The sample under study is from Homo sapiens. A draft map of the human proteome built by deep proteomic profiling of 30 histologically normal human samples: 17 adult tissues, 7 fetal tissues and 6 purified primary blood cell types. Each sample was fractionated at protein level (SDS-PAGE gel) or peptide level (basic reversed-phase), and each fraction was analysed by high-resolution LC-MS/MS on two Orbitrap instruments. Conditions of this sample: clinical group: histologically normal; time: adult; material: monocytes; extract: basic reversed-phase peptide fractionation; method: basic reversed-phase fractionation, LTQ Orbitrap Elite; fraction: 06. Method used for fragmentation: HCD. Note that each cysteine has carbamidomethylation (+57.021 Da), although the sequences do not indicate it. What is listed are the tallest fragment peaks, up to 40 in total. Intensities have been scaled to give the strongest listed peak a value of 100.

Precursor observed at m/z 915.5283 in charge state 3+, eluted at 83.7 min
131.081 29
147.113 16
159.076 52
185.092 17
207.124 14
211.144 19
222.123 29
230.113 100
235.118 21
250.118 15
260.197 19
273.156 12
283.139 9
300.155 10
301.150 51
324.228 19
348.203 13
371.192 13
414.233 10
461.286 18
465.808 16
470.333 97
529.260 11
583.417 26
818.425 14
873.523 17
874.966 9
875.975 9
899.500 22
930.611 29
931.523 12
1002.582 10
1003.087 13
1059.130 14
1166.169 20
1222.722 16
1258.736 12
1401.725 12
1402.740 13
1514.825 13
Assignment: SAAALDVLANVYRDELLPHILPLLK
Posterior probability: 99%
Molecular formula: C127H210N32O35
Calculated monoisotopic mass: 2743.5636 Da
Bonds covered: 12 of 24
Organism: Homo sapiens
Observed mass: 2743.563 Da
Fragment matches: a2 at 131.08; y1 at 147.11; b2 at 159.08; int PH-CO at 207.12; int LP at 211.14; b3 at 230.11; int PH at 235.12; y2 at 260.20; a4 at 273.16; b4-H2O at 283.14; int ALD at 300.16; b4 at 301.15; int LLP at 324.23; int LPH at 348.20; int AALD at 371.19; b5 at 414.23; int LLPH at 461.29; y8++ at 465.81; y4 at 470.33; b6 at 529.26; y5 at 583.42; y8 at 930.61; y17++ at 1002.58; y17++ M+1 at 1003.09; y18++ at 1059.13; y20++ at 1166.17; y21++ at 1222.72